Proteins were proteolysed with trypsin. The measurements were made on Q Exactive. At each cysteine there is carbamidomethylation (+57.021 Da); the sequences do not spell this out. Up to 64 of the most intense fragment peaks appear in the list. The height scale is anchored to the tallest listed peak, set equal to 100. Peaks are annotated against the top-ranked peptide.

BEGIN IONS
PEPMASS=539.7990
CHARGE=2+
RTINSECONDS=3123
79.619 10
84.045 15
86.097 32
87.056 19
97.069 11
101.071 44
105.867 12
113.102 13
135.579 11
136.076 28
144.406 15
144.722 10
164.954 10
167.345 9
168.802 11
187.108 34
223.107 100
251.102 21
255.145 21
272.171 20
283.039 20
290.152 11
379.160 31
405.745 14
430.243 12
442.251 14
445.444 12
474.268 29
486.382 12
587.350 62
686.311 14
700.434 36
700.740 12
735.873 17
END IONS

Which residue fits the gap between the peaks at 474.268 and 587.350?
The gap amounts to 113.082; the matching residue is leucine or isoleucine (L/I) at residue mass 113.084.

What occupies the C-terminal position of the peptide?
Arginine (R).

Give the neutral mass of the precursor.
From (m/z − 1.00728) × 2 we get 1077.583 Da.

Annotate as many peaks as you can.
84.045: imm. Q-NH3, 86.097: imm. L/I, 101.071: imm. Q, 136.076: imm. Y, 223.107: a2, 251.102: b2, 255.145: y2-NH3, 272.171: y2, 379.160: b3, 405.745: y7-H2O^2, 474.268: y4, 587.350: y5, 700.434: y6

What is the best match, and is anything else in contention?
SYQIITTPR
Probability: 99%
Alternatives: n/a